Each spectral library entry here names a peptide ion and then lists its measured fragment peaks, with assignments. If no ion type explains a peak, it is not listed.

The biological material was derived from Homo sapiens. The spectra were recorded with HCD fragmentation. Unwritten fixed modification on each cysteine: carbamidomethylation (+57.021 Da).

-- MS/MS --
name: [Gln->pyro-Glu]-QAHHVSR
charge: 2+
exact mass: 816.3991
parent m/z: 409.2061
110.072 : 492 imm(H); 112.088 : 14 imm(R-17); 155.082 : 23 a2; 158.093 : 24 y1-17
175.120 : 167 y1; 209.141 : 52 int HV-28; 237.136 : 67 int HV; 245.125 : 30 y2-17
247.131 : 43 int HH-28; 249.644 : 224 y4^2+; 262.152 : 354 y2; 275.126 : 51 int HH
292.141 : 263 a3; 302.124 : 28 b3-18; 318.173 : 315 y5^2+; 320.136 : 470 b3
343.209 : 37 y3-18; 361.220 : 604 y3; 400.203 : 155 p-18^2+; 429.201 : 262 a4
457.195 : 239 b4; 480.269 : 29 y4-18; 481.255 : 54 y4-17; 498.280 : 999 y4
528.269 : 54 a5; 556.262 : 74 b5; 625.288 : 32 b6-18; 635.339 : 116 y5
Probability: 98%

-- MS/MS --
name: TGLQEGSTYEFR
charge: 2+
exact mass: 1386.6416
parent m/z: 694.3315
101.072 : 194 imm(Q); 131.082 : 60 a2; 136.076 : 29 imm(Y); 143.119 : 106 int GL-28
158.093 : 43 y1-17; 159.077 : 220 b2; 171.114 : 71 int GL; 175.120 : 176 y1
230.115 : 51 int QE-28; 240.099 : 51 int QE-18; 242.151 : 165 int LQ; 254.151 : 62 b3-18
258.110 : 113 int QE; 272.162 : 221 b3; 293.115 : 27 int YE; 299.173 : 50 int GLQ
305.162 : 57 y2-17; 322.189 : 381 y2; 372.226 : 23 a4; 382.211 : 25 b4-18
383.194 : 35 b4-17; 400.221 : 77 b4; 451.232 : 114 y3; 549.749 : 248 y9-18^2+
614.297 : 167 y4; 715.345 : 191 y5; 802.378 : 181 y6; 841.389 : 43 y7-18
859.400 : 999 y7; 970.432 : 139 y8-18; 988.443 : 902 y8; 1098.491 : 57 y9-18
1099.476 : 296 y9-17; 1116.502 : 393 y9; 1229.586 : 27 y10; 1286.604 : 21 y11
Probability: 99%

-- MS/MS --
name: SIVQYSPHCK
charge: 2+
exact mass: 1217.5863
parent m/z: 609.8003
101.071 : 174 imm(Q); 110.072 : 281 imm(H); 129.102 : 518 y1-18; 130.086 : 127 y1-17
136.075 : 53 imm(Y); 147.112 : 267 y1; 173.128 : 999 a2; 200.138 : 37 int VQ-28
201.123 : 686 b2; 228.134 : 321 int VQ; 298.098 : 37 int HC; 300.192 : 113 b3
307.145 : 218 y2; 444.202 : 160 y3; 451.201 : 104 y7-18^2+; 451.696 : 161 y7-17^2+
509.739 : 39 y8^2+; 541.255 : 299 y4; 601.288 : 118 p-17^2+; 628.285 : 207 y5
791.350 : 467 y6; 902.380 : 215 y7-17; 919.402 : 176 y7; 1018.478 : 262 y8
Probability: 99%